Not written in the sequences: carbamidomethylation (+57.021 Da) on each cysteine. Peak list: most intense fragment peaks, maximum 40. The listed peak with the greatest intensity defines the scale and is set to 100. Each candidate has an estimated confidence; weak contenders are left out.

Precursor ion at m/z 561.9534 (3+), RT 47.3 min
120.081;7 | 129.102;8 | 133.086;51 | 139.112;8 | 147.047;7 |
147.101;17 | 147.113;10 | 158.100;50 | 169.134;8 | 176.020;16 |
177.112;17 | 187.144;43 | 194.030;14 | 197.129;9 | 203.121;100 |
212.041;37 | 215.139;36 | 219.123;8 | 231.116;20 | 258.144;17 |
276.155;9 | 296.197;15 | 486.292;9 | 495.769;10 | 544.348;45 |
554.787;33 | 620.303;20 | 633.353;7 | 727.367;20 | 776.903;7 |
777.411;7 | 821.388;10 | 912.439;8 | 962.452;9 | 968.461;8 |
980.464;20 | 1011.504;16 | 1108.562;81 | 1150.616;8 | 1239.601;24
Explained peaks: 120.081 imm. F; 129.102 y1-H2O; 147.113 y1; 169.134 internal PV-CO; 187.144 internal TL-CO; 197.129 internal PV; 203.121 a2; 215.139 internal TL; 231.116 b2; 258.144 y2-H2O; 276.155 y2; 486.292 y4; 554.787 y9 2+; 620.303 y10 2+; 633.353 y5; 727.367 y12 2+; 776.903 y13 2+; 777.411 y13 2+ iso1; 912.439 y7; 1011.504 y8; 1108.562 y9; 1239.601 y10
Possible identities:
1) MVTLMPVQEFPIEK plus a sodium ion in place of a proton (+21.982 Da), site not determined (prob. 90%)
Protein match: Coilin (COIL, Q8RWK8); Residues: 458-471; Neutral mass: 1682.838 Da

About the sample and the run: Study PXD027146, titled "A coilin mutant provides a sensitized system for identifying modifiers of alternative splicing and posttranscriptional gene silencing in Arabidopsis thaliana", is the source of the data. Organism: Arabidopsis thaliana. Sample conditions: strain: Col-0; material: seedlings; time: 2 weeks old. Peptides were produced with trypsin as the protease. Setup: Q Exactive, HCD.